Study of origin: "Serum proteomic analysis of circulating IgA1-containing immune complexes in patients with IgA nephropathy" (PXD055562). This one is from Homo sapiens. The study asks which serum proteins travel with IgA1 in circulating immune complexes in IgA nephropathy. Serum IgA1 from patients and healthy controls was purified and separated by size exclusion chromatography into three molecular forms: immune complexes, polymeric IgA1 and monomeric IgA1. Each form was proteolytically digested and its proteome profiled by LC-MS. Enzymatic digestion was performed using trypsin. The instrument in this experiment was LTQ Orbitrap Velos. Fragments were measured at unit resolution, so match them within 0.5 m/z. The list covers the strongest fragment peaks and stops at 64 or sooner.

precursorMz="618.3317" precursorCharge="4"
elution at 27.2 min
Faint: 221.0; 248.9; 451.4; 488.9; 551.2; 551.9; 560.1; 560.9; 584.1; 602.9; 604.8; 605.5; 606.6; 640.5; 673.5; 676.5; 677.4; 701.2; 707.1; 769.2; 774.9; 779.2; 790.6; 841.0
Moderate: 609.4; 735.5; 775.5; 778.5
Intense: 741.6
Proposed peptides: {"FTCTVTHTDLPSPLKQTISRPK": 0.99}
Mods: none; Monoisotopic mass: 2469.3050 Da; Error: -2.9 ppm; Share of listed intensity explained: 69%; Bond coverage: 6 of 21; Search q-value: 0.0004; Precursor neutral mass: 2469.298 Da
Annotation:
- a2, 221.0
- b2, 248.9
- y12^3, 451.4
- y17^3, 640.5
- y18^3, 673.5
- y12^2, 676.5
- y19^3, 707.1
- y20-18^3, 735.5
- y20^3, 741.6
- b21^3, 775.5